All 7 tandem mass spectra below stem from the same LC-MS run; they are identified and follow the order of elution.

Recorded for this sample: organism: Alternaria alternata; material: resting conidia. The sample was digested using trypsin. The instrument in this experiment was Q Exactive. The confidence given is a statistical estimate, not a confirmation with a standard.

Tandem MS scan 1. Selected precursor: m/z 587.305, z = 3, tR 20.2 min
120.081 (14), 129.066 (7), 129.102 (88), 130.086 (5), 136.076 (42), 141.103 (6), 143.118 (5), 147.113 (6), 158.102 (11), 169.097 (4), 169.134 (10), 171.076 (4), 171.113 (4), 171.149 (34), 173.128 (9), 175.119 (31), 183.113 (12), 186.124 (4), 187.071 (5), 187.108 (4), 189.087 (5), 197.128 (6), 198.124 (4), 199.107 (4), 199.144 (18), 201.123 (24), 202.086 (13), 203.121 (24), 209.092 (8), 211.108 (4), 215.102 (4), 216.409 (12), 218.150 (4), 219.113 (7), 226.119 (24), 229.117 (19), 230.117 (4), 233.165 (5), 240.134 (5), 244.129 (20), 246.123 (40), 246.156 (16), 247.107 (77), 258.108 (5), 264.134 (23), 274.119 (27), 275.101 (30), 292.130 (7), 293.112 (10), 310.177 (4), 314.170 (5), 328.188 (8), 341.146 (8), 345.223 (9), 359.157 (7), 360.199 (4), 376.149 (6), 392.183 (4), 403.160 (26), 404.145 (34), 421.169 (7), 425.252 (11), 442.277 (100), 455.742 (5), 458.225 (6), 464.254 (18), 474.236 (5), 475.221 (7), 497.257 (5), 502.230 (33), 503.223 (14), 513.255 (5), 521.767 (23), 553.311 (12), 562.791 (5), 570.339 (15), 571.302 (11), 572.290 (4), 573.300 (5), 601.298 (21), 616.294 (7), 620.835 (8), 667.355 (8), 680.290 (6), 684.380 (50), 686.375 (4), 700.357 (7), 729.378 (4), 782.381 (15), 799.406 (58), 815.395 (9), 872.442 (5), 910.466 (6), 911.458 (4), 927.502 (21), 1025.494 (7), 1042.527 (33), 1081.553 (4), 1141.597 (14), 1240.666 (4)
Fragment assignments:
| m/z | ion |
|---|---|
| 175.119 | y1 +R |
| 246.156 | y2 +A |
| 345.223 | y3 +V |
| 442.277 | y4 +P |
| 570.339 | y5 +Q |
| 684.380 | y6 +N |
| 799.406 | y7 +D |
| 927.502 | y8 +K |
| 464.254 | y8²⁺ |
| 1042.527 | y9 +D |
| 521.767 | y9²⁺ |
| 1141.597 | y10 +V |
| 571.302 | y10²⁺ |
| 1240.666 | y11 +V |
| 620.835 | y11²⁺ |
| 292.130 | b2 +QY |
| 421.169 | b3 +E |
| 425.252 | y4-NH3 |
| 553.311 | y5-NH3 |
| 667.355 | y6-NH3 |
| 782.381 | y7-NH3 |
| 910.466 | y8-NH3 |
| 455.742 | y8-NH3²⁺ |
| 1025.494 | y9-NH3 |
| 513.255 | y9-NH3²⁺ |
| 562.791 | y10-NH3²⁺ |
| 274.119 | b2-H2O |
| 275.101 | b2-NH3 |
| 403.160 | b3-H2O |
| 404.145 | b3-NH3 |
| 502.230 | b4-H2O |
| 601.298 | b5-H2O |
| 815.395 | b7-H2O |
| 264.134 | a2 |
| 143.118 | internal VA-CO |
| 169.134 | internal PV-CO |
| 171.113 | internal VA |
| 171.149 | internal VV-CO |
| 187.108 | internal VD-CO |
| 197.128 | internal PV |
| 198.124 | internal QP-CO |
| 199.144 | internal VV |
| 201.123 | internal EV-CO |
| 211.108 | internal EV-H2O |
| 215.102 | internal VD |
| 226.119 | internal QP |
| 229.117 | internal EV |
| 244.129 | internal DK |
| 293.112 | internal YE |
| 310.177 | internal EVV-H2O |
| 314.170 | internal VVD |
| 328.188 | internal EVV |
| 359.157 | internal DKD |
| 392.183 | internal YEV |
| 458.225 | internal VDKD |
| 136.076 | imm Y |
Suggested sequence: QYEVVVDKDNQPVAR - 99%
Modified residues: none
Monoisotopic mass: 1758.8901 Da
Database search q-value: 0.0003

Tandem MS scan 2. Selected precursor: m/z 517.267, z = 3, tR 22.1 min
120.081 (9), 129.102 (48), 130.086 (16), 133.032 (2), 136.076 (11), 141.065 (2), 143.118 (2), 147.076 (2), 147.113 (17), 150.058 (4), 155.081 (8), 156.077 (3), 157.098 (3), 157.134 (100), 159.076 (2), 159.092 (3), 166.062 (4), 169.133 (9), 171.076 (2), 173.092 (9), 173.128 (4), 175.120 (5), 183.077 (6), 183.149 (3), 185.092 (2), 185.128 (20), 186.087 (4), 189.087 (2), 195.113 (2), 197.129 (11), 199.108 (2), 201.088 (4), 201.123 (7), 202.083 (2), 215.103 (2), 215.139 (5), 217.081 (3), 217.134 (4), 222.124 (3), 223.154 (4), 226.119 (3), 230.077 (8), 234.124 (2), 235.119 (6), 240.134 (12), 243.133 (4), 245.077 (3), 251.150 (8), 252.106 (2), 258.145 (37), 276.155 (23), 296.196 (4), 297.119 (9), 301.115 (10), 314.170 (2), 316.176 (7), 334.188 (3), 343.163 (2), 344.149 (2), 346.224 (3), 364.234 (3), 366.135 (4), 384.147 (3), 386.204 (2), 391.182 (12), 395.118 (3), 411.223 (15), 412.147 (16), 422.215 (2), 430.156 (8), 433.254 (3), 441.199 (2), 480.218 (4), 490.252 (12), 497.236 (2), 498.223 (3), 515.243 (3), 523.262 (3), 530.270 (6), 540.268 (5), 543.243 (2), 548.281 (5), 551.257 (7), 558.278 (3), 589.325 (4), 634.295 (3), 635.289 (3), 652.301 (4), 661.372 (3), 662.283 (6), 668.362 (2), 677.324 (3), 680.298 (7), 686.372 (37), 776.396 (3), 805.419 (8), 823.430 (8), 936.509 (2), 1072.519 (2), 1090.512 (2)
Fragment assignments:
| m/z | ion |
|---|---|
| 147.113 | y1 +K |
| 276.155 | y2 +E |
| 391.182 | y3 +D |
| 490.252 | y4 +V |
| 686.372 | y6 +PV |
| 823.430 | y7 +H |
| 936.509 | y8 +I |
| 185.128 | b2 +AI |
| 314.170 | b3 +E |
| 129.102 | y1-H2O |
| 130.086 | y1-NH3 |
| 258.145 | y2-H2O |
| 668.362 | y6-H2O |
| 805.419 | y7-H2O |
| 157.134 | a2 |
| 169.133 | internal PV-CO |
| 173.092 | internal EA-CO |
| 183.077 | internal EA-H2O |
| 186.087 | internal AN |
| 197.129 | internal PV |
| 201.088 | internal EA |
| 202.083 | internal ND-CO |
| 215.103 | internal VD |
| 215.139 | internal IE-CO |
| 217.081 | internal DE-CO |
| 223.154 | internal IH-CO |
| 230.077 | internal ND |
| 235.119 | internal HP |
| 243.133 | internal IE |
| 245.077 | internal DE |
| 251.150 | internal IH |
| 296.196 | internal PVV |
| 301.115 | internal AND |
| 334.188 | internal HPV |
| 343.163 | internal NDI |
| 411.223 | internal PVVD |
| 430.156 | internal EAND |
| 433.254 | internal HPVV |
| 480.218 | internal NDIH |
| 540.268 | internal PVVDE |
Suggested sequence: AIEANDIHPVVDEK - 99%
Modified residues: none
Monoisotopic mass: 1548.7784 Da
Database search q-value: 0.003

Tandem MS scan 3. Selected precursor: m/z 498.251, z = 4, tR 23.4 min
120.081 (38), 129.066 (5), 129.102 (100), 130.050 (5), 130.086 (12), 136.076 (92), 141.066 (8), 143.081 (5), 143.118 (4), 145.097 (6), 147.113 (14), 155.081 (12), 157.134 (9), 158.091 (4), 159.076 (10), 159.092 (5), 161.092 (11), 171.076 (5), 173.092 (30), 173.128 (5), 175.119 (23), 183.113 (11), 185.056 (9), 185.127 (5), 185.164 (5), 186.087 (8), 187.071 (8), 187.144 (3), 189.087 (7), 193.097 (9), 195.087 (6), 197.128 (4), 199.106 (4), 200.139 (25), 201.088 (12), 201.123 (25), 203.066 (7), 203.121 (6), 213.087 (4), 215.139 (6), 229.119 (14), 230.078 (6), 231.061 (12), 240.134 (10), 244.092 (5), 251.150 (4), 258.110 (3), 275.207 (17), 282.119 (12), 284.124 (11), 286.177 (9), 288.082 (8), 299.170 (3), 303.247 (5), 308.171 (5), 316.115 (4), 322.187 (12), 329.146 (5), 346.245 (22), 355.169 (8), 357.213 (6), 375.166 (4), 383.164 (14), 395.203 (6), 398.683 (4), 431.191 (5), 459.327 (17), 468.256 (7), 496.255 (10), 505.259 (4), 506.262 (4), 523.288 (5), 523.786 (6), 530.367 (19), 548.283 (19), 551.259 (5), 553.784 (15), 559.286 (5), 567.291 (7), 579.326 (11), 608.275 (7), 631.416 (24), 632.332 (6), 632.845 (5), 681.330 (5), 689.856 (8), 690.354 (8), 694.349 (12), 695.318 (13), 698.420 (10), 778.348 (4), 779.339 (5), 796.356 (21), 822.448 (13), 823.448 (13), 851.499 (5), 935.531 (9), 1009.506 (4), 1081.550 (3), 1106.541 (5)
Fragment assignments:
| m/z | ion |
|---|---|
| 147.113 | y1 +K |
| 275.207 | y2 +K |
| 346.245 | y3 +A |
| 459.327 | y4 +I |
| 530.367 | y5 +A |
| 631.416 | y6 +T |
| 851.499 | y8 +GY |
| 1081.550 | y10 +DD |
| 189.087 | b2 +TS |
| 383.164 | b4 +GH |
| 496.255 | b5 +L |
| 567.291 | b6 +A |
| 681.330 | b7 +N |
| 796.356 | b8 +D |
| 398.683 | b8²⁺ |
| 129.102 | y1-H2O |
| 130.086 | y1-NH3 |
| 171.076 | b2-H2O |
| 778.348 | b8-H2O |
| 779.339 | b8-NH3 |
| 161.092 | a2 |
| 355.169 | a4 |
| 468.256 | a5 |
| 282.119 | internal SGH |
| 286.177 | internal TAI |
| 288.082 | internal DDG |
| 299.170 | internal LAN |
| 308.171 | internal GHL |
| 322.187 | internal HLA |
| 357.213 | internal TAIA |
| 395.203 | internal SGHL |
| 136.076 | imm Y |
Suggested sequence: TSGHLANDLDDGYTAIAKK - 99%
Modified residues: none
Monoisotopic mass: 1988.9803 Da
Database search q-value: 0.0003

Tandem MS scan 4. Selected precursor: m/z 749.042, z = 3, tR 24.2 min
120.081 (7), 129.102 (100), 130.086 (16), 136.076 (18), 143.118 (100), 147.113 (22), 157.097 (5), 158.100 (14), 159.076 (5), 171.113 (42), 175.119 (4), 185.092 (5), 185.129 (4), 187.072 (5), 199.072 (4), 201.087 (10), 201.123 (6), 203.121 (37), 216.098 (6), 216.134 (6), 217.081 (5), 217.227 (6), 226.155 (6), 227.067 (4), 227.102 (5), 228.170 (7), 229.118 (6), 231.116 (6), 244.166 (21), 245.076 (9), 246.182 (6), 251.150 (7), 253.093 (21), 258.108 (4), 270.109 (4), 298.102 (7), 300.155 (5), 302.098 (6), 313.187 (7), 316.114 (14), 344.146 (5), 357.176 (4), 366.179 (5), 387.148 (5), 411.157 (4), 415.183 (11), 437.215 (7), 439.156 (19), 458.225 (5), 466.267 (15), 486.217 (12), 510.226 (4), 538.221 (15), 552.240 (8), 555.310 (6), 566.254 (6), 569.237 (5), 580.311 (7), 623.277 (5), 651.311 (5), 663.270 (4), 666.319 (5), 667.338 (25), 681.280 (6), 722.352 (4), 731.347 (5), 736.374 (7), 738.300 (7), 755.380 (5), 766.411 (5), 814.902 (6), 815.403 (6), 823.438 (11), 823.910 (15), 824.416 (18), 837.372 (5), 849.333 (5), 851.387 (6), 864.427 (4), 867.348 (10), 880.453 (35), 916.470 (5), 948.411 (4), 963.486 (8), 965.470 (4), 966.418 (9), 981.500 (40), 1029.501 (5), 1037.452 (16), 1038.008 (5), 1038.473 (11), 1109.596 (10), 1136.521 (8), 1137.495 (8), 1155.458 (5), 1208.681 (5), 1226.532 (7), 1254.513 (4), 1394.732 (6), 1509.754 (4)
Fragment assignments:
| m/z | ion |
|---|---|
| 147.113 | y1 +K |
| 246.182 | y2 +V |
| 466.267 | y4 +YG |
| 580.311 | y5 +N |
| 667.338 | y6 +S |
| 766.411 | y7 +V |
| 823.438 | y8 +G |
| 880.453 | y9 +G |
| 981.500 | y10 +T |
| 1109.596 | y11 +K |
| 1394.732 | y14 +GEV |
| 1509.754 | y15 +D |
| 755.380 | y15²⁺ |
| 823.910 | y16²⁺ +H |
| 1038.008 | y20²⁺ |
| 171.113 | b2 +AV |
| 300.155 | b3 +E |
| 415.183 | b4 +D |
| 486.217 | b5 +A |
| 851.387 | b8 +IHD |
| 1037.452 | b10 +GE |
| 1136.521 | b11 +V |
| 129.102 | y1-H2O |
| 130.086 | y1-NH3 |
| 228.170 | y2-H2O |
| 963.486 | y10-H2O |
| 814.902 | y16-H2O²⁺ |
| 815.403 | y16-NH3²⁺ |
| 1029.501 | y20-NH3²⁺ |
| 510.226 | b10-H2O²⁺ |
| 731.347 | b15-H2O²⁺ |
| 143.118 | a2 |
| 458.225 | a5 |
| 157.097 | internal GV |
| 159.076 | internal TG |
| 185.129 | internal AI |
| 187.072 | internal DA |
| 201.123 | internal VE-CO |
| 216.098 | internal TGG |
| 217.081 | internal ED-CO |
| 227.067 | internal ED-H2O |
| 229.118 | internal VE |
| 245.076 | internal ED |
| 251.150 | internal IH |
| 253.093 | internal HD |
| 298.102 | internal EDA-H2O |
| 302.098 | internal DGE |
| 316.114 | internal EDA |
| 344.146 | internal VED |
| 366.179 | internal IHD |
| 437.215 | internal DAIH |
| 439.156 | internal HDGE |
| 136.076 | imm Y |
| 824.416 | y16²⁺+i |
Suggested sequence: AVEDAIHDGEVKTGGVSNYGVK - 99%
Modified residues: none
Monoisotopic mass: 2244.1022 Da
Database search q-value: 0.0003

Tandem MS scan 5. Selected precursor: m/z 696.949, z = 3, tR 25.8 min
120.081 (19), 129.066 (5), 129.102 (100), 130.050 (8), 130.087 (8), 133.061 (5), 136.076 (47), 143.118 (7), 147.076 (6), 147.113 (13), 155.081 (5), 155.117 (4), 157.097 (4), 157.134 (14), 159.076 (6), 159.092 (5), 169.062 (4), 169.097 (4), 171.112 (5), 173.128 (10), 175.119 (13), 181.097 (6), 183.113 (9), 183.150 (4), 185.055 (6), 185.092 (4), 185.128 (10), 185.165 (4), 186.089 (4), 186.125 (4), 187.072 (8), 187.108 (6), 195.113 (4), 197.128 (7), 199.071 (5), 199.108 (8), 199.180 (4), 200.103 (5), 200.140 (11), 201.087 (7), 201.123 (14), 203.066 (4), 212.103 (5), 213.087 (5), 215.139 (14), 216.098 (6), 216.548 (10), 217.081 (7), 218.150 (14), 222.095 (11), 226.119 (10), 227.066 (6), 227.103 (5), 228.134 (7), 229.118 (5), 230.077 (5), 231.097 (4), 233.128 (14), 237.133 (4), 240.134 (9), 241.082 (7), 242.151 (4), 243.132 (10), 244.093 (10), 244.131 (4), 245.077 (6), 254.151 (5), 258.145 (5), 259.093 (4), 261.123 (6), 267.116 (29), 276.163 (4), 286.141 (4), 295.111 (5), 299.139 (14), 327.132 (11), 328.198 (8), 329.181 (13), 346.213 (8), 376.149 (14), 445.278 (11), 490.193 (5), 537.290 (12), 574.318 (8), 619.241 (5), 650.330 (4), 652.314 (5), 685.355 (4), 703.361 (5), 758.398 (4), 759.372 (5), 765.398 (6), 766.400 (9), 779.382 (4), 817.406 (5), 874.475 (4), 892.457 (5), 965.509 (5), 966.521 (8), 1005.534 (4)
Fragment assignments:
| m/z | ion |
|---|---|
| 147.113 | y1 +K |
| 218.150 | y2 +A |
| 445.278 | y4 +VQ |
| 574.318 | y5 +E |
| 703.361 | y6 +E |
| 817.406 | y7 +N |
| 295.111 | b2 +MY |
| 129.102 | y1-H2O |
| 130.087 | y1-NH3 |
| 200.140 | y2-H2O |
| 201.123 | y2-NH3 |
| 328.198 | y3-H2O |
| 329.181 | y3-NH3 |
| 685.355 | y6-H2O |
| 267.116 | a2 |
| 376.149 | internal PYD |
| 490.193 | internal PYDN |
| 619.241 | internal PYDNE |
| 136.076 | imm Y |
Suggested sequence: MYPYDNEEDDNEEVQAK - 99%
Modified residues: none
Monoisotopic mass: 2087.8266 Da
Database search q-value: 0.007

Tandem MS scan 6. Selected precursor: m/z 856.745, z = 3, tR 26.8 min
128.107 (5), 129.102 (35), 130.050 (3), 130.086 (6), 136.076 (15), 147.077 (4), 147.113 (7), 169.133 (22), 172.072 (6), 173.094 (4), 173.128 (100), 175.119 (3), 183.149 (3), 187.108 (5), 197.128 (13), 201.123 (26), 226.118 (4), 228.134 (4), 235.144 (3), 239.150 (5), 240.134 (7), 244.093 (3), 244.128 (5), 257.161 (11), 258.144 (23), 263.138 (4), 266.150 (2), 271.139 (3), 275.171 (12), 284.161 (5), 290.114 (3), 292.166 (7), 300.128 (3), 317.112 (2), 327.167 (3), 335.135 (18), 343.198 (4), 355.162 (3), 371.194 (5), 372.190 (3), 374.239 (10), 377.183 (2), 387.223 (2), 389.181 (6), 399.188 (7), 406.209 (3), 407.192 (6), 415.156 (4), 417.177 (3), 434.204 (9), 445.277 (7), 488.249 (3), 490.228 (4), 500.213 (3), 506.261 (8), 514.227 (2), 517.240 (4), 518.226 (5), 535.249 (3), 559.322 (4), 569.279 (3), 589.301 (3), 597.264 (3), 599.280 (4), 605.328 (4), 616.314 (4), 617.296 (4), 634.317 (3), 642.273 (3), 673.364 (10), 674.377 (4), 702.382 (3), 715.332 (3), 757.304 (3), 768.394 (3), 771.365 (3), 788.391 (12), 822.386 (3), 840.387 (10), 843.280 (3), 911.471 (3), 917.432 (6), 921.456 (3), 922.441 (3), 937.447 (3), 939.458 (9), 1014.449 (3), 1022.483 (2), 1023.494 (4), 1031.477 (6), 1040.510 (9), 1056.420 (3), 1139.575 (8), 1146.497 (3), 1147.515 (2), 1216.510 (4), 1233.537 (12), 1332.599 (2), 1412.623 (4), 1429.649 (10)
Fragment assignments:
| m/z | ion |
|---|---|
| 147.113 | y1 +K |
| 275.171 | y2 +Q |
| 374.239 | y3 +V |
| 445.277 | y4 +A |
| 559.322 | y5 +N |
| 673.364 | y6 +N |
| 788.391 | y7 +D |
| 917.432 | y8 +E |
| 1031.477 | y9 +N |
| 1146.497 | y10 +D |
| 1233.537 | y11 +S |
| 1332.599 | y12 +V |
| 1429.649 | y13 +P |
| 715.332 | y13²⁺ |
| 822.386 | y15²⁺ +DV |
| 201.123 | b2 +TV |
| 258.144 | b3 +G |
| 372.190 | b4 +N |
| 535.249 | b5 +Y |
| 634.317 | b6 +V |
| 1040.510 | b9 +YKD |
| 1139.575 | b10 +V |
| 1147.515 | b21²⁺ |
| 129.102 | y1-H2O |
| 130.086 | y1-NH3 |
| 257.161 | y2-H2O |
| 771.365 | y7-NH3 |
| 1014.449 | y9-NH3 |
| 1216.510 | y11-NH3 |
| 1412.623 | y13-NH3 |
| 240.134 | b3-H2O |
| 355.162 | b4-NH3 |
| 517.240 | b5-H2O |
| 518.226 | b5-NH3 |
| 616.314 | b6-H2O |
| 617.296 | b6-NH3 |
| 1022.483 | b9-H2O |
| 1023.494 | b9-NH3 |
| 173.128 | a2 |
| 169.133 | internal VP-CO |
| 172.072 | internal GN |
| 187.108 | internal VS |
| 197.128 | internal VP |
| 228.134 | internal VQ |
| 235.144 | internal YV-CO |
| 244.093 | internal NE |
| 244.128 | internal KD |
| 263.138 | internal YV |
| 266.150 | internal PVS-H2O |
| 271.139 | internal VGN |
| 284.161 | internal PVS |
| 292.166 | internal YK |
| 300.128 | internal NNA |
| 335.135 | internal GNY |
| 343.198 | internal KDV |
| 377.183 | internal NYV |
| 399.188 | internal PVSD |
| 407.192 | internal YKD |
| 415.156 | internal DNNA |
| 434.204 | internal VGNY |
| 506.261 | internal VYKD |
| 642.273 | internal PVSDNE |
| 136.076 | imm Y |
Suggested sequence: TVGNYVYKDVPVSDNEDNNAVQK - 99%
Modified residues: none
Monoisotopic mass: 2567.2140 Da
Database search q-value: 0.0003

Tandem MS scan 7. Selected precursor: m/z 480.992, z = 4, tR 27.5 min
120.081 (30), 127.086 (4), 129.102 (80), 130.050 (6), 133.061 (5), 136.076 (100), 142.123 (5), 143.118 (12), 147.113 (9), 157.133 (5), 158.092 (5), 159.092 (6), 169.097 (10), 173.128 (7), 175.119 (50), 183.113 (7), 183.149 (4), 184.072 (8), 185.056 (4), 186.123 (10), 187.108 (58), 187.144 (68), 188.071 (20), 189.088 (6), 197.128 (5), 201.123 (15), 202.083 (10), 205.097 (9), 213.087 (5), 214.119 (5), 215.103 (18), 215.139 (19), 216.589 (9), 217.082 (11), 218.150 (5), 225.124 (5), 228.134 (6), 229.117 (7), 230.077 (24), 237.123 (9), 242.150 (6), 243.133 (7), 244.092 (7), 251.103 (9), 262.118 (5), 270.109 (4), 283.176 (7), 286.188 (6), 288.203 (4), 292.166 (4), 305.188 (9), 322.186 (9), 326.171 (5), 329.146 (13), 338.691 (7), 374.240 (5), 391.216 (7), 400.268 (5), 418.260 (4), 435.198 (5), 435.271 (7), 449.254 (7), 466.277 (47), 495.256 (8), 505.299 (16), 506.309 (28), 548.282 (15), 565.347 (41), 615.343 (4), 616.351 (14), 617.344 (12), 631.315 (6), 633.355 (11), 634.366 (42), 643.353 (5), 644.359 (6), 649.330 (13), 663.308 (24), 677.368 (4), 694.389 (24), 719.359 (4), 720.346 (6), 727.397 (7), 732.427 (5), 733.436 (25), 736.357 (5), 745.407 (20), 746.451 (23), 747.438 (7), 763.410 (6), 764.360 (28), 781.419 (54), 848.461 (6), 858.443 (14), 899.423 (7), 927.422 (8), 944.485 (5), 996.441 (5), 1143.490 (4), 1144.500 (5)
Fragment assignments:
| m/z | ion |
|---|---|
| 175.119 | y1 +R |
| 466.277 | y3 +YK |
| 565.347 | y4 +V |
| 283.176 | y4²⁺ |
| 694.389 | y5 +E |
| 781.419 | y6 +S |
| 391.216 | y6²⁺ |
| 944.485 | y7 +Y |
| 214.119 | b3 +GGV |
| 329.146 | b4 +D |
| 158.092 | y1-NH3 |
| 286.188 | y2-NH3 |
| 449.254 | y3-NH3 |
| 677.368 | y5-NH3 |
| 338.691 | y5-H2O²⁺ |
| 763.410 | y6-H2O |
| 186.123 | a3 |
| 435.198 | internal DYR |
| 548.282 | internal DYRL |
| 136.076 | imm Y |
Suggested sequence: GGVDYRLDTYSEVYKR - 99%
Modified residues: none
Monoisotopic mass: 1919.9377 Da
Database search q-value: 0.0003